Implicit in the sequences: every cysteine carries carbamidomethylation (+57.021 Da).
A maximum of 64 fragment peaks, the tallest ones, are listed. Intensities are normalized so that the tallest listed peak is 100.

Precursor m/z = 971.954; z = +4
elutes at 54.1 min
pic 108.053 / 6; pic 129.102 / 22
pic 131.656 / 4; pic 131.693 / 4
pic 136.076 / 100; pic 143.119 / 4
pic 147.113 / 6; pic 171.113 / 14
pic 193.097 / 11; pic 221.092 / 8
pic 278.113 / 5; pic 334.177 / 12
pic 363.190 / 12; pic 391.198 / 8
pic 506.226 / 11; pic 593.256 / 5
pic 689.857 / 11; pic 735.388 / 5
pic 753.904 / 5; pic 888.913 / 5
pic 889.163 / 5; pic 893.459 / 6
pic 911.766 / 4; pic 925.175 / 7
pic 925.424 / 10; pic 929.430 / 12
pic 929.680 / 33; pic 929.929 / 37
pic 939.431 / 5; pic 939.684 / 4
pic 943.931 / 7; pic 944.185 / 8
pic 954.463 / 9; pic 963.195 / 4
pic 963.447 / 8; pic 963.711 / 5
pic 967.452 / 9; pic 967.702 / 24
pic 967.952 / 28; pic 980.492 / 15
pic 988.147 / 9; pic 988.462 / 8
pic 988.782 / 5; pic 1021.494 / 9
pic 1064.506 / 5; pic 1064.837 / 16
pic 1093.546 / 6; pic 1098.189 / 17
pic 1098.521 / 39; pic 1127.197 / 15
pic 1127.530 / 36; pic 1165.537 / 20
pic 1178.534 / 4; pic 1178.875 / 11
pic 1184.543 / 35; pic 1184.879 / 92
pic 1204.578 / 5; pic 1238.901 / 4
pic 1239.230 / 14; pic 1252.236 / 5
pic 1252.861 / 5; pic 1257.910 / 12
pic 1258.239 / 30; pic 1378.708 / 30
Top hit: LGYGDSTETTQTSHQEQNTGNEKPSTISSATSAITDK
ID confidence: 90%
Mods: none; Elemental formula: C158H254N46O68; Matched intensity: 83%; Bonds covered: 15 of 36; Order not fixed by the main ion series: T9-E22, P24-I27, S29-A30, T31-I34, T35-D36
Marked peaks: Imm-Y = 136.076 | y34^3+i = 1184.879 | y31^3+i = 1098.521 | y35^4+2i = 929.929 | y32^3+i = 1127.530 | y34^3 = 1184.543 | y35^4+i = 929.680 | y14 = 1378.708 | y36^3+i = 1258.239 | p-NH3^4+i = 967.952 | p-NH3^4 = 967.702 | y1-H2O = 129.102 | y33^3 = 1165.537 | y31^3 = 1098.189 | y30^3+i = 1064.837 | y32^3 = 1127.197 | y10 = 980.492 | y35^3+i = 1239.230 | b2 = 171.113 | y3 = 363.190 | y35^4 = 929.430 | b3 = 334.177 | y36^3 = 1257.910 | y14^2 = 689.857 | b5 = 506.226 | GY-CO internal = 193.097 | p-H2O^4 = 967.452 | y29^3 = 1021.494 | GY internal = 221.092 | b4 = 391.198 | y9 = 893.459 | y1 = 147.113 | y30^3 = 1064.506 | y7 = 735.388 | y15^2 = 753.904 | GYG internal = 278.113 | b6 = 593.256 | a2 = 143.119 | y35^3 = 1238.901

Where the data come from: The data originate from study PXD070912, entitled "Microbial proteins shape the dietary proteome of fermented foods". Recorded for this sample: material: tempeh; extract: SDS lysate, S-Trap tryptic peptides. Proteolytic enzyme: trypsin. Peptides were fragmented with HCD and the spectra were recorded on Orbitrap Exploris 480.